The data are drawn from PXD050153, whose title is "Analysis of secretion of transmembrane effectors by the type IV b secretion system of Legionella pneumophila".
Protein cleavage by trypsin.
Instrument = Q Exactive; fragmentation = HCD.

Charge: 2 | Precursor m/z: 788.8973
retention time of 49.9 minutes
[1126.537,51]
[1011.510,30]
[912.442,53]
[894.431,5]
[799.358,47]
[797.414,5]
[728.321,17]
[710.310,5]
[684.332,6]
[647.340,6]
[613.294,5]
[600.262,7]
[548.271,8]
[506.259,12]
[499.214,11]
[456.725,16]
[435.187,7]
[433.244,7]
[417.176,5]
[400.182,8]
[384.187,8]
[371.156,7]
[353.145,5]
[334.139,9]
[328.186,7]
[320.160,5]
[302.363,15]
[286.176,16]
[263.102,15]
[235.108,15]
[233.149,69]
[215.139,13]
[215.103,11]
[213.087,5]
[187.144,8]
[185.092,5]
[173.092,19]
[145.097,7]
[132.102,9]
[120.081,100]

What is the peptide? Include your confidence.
{"DPGTQTQALVDFATL": "98%"}

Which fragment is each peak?
120.081	immonium F
132.102	y1
145.097	int AT-28
173.092	int AT
185.092	a2
213.087	b2
215.103	int VD
215.139	y2-18
233.149	y2
235.108	int DF-28
263.102	int DF
286.176	y3-18
320.160	int FAT
328.186	int LVD
334.139	int DFA
353.145	b4-18
371.156	b4
384.187	int PGTQ
433.244	y4-18
435.187	int DFAT
499.214	b5
548.271	y5-18
600.262	b6
613.294	int PGTQTQ
647.340	y6-18
710.310	b7-18
728.321	b7
799.358	b8
894.431	b9-18
912.442	b9
1011.510	b10
1126.537	b11

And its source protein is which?
Outer membrane protein assembly factor BamD (comL, A0A128QRY2), residues 141 to 155; the same sequence is also encoded elsewhere (other genes: 1).